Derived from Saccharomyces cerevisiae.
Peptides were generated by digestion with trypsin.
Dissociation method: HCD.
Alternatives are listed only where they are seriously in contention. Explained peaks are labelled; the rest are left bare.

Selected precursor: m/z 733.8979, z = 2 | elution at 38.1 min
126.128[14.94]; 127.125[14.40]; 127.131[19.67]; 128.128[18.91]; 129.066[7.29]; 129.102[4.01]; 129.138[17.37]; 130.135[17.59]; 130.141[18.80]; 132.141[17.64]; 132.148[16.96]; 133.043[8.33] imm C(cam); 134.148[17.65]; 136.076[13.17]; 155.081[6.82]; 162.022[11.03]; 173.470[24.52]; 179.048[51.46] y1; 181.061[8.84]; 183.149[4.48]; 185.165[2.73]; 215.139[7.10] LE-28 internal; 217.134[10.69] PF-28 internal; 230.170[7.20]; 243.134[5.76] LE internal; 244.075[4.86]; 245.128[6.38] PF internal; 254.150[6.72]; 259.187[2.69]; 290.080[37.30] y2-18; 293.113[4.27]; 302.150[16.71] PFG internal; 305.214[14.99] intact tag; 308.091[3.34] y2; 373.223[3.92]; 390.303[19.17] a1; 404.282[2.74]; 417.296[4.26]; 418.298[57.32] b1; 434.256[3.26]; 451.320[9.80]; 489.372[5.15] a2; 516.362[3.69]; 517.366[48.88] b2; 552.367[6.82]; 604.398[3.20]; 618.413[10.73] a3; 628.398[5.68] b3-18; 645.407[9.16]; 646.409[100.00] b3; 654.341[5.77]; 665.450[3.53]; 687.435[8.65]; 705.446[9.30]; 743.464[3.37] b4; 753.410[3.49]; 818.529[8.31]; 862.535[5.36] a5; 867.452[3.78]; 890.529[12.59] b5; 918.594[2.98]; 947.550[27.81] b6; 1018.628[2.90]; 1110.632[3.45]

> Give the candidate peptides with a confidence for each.
(itraq8)-LVEPFGVLEC(cam) (confidence 0.99)